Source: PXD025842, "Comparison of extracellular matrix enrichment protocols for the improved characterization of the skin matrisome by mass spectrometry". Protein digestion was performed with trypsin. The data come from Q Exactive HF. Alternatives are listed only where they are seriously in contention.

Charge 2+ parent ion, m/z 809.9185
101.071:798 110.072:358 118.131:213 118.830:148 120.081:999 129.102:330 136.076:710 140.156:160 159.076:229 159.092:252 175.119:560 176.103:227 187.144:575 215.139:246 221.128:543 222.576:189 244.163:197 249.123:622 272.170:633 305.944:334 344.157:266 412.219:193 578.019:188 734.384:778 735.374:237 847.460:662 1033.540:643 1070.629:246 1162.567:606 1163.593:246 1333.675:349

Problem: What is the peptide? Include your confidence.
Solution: TGQGLEWIGEIYPR (prob. 0.99)

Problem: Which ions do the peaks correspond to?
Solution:
* 101.071 = imm. Q
* 136.076 = imm. Y
* 159.076 = b2
* 159.092 = imm. W
* 175.119 = y1
* 272.170 = y2
* 344.157 = b4
* 734.384 = y6
* 847.460 = y7
* 1033.540 = y8
* 1162.567 = y9